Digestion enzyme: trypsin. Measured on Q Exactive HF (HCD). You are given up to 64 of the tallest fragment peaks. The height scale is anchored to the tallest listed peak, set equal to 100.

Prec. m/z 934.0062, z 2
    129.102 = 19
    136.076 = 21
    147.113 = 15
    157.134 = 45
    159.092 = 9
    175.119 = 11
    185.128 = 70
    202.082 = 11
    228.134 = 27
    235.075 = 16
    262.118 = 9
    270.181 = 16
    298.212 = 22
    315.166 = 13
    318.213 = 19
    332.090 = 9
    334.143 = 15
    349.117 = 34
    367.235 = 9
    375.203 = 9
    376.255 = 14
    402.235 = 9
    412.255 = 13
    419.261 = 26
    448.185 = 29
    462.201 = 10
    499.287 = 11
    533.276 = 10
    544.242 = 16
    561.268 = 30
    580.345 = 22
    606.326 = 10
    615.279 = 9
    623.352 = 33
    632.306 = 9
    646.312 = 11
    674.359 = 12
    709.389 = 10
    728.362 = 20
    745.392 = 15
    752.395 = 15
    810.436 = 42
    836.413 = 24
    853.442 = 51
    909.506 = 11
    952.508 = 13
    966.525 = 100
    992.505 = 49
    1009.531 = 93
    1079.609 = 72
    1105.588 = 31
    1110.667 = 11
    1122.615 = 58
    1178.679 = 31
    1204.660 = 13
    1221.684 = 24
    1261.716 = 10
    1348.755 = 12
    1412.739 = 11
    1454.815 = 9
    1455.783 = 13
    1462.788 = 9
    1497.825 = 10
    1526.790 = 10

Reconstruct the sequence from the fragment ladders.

For precursor m/z 934.0062 and charge 2+: neutral mass 1865.998 Da.

y ladder as read from the C-terminus, with water plus a proton (19.018) as the base:
y1 147.113: +128.095 = K
y2 318.213: +171.100 = K(+43.01)
y3 419.261: +101.048 = T
y5 623.352: +204.091 = a gap that may be F + G (this step gives no order)
y6 752.395: +129.043 = E
y7 853.442: +101.047 = T
y8 952.508: +99.066 = V
y9 1009.531: +57.023 = G
y10 1122.615: +113.084 = L/I
y11 1221.684: +99.069 = V
Last y ion to whole peptide (MH+): 645.32 = residues left unassigned

b ladder, starting at 1.007 for a proton, read from the N-terminus:
b2 185.128: +184.121 = a gap that may be A + L/I (this step gives no order)
b3 298.212: +113.084 = L/I
b4 412.255: +114.043 = N
b5 499.287: +87.032 = S
b7 745.392: +246.105 = a gap that may be M(+15.99) + V (this step gives no order)

Given the precursor mass, the b ion at 499.287 and the y ion at 1221.684 break bonds that are 147.04 apart: M(+15.99)

Combined: [184.121 Da]LNSM(ox)VLGVTE[204.091 Da]TK(carb)K. These steps give only the mass of each gap. Mass does not tell L from I, so L stands for either.

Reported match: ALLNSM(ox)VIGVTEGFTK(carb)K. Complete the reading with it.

184.121: AL, 184.121 by calculation
204.091: GF, 204.090 by calculation
The whole peptide comes to 1865.992 Da, against 1865.998 measured.

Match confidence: 0.90
Marked peaks: 147.113: y(1) | 318.213: y(2) | 419.261: y(3) | 623.352: y(5) | 752.395: y(6) | 853.442: y(7) | 952.508: y(8) | 1009.531: y(9) | 1122.615: y(10) | 1221.684: y(11) | 185.128: b(2) | 298.212: b(3) | 412.255: b(4) | 499.287: b(5) | 745.392: b(7) | 129.102: y(1)-H2O | 402.235: y(3)-NH3 | 606.326: y(5)-NH3 | 836.413: y(7)-NH3 | 992.505: y(9)-NH3 | 1105.588: y(10)-NH3 | 1204.660: y(11)-NH3 | 728.362: b(7)-NH3 | 157.134: a(2) | 202.082: int(NS) | 228.134: int(LN) | 235.075: int(SM(ox)) | 270.181: int(VIG) | 315.166: int(LNS) | 334.143: int(SM(ox)V) | 349.117: int(NSM(ox)) | 448.185: int(NSM(ox)V) | 462.201: int(LNSM(ox))